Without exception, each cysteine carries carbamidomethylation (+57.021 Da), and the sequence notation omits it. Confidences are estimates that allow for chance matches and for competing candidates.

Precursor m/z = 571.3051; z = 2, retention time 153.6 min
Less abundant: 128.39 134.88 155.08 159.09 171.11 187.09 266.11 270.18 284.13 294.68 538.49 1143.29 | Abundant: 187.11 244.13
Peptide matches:
- IGVIGWGSQGPA: highly likely
Mods: none
Molecular formula: C52H80N14O15
Bond coverage: 4 of 11
Labelled peaks:
155.08  GP internal
159.09  imm W
171.11  b2
187.11  y2
244.13  y3
270.18  b3

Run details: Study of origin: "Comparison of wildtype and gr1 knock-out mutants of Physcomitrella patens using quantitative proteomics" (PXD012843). The biological material was derived from Physcomitrium patens. Protease: trypsin. Fragmentation: HCD; instrument: Q Exactive.